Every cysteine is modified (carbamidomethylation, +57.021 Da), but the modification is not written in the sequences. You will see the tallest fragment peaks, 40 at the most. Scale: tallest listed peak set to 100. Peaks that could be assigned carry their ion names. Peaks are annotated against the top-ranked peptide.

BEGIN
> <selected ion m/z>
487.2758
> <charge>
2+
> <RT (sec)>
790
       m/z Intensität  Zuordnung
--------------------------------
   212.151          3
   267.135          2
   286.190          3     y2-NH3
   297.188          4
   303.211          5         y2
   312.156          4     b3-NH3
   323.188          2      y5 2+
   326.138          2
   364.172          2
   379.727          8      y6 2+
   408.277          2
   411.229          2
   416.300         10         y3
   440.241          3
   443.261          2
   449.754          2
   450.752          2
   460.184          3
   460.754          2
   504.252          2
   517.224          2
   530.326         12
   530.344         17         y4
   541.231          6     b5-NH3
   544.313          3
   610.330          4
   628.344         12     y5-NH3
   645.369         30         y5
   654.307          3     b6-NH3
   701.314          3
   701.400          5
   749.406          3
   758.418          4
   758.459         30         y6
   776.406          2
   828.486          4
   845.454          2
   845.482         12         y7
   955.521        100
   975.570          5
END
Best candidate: QSLDNLKR
Assignment confidence: 0.99
Elemental formula: C40H72N14O14; Calculated monoisotopic mass: 972.5352 Da; Mass error: +1.9 ppm; Intensity explained: 43%; Cleavages seen: 6 of 7; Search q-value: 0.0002; Protein: Pyruvate dehydrogenase E1 component (CCNA_01263, A0A0H3C7Q0); Position in protein: 94-101; Measured neutral mass: 972.537 Da; Residues whose order the peaks leave open: K7-R8

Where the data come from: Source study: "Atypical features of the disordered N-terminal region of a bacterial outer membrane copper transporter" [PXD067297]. The sample is from Caulobacter vibrioides NA1000. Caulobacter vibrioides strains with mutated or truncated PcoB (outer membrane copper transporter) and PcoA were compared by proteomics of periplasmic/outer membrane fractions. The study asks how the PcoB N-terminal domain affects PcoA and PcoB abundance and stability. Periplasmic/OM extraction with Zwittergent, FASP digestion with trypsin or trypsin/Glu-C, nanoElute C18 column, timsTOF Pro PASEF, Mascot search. Sample conditions: strain: NA1000; medium: PYE. Proteins were subjected to digestion with trypsin. Instrument | timsTOF Pro.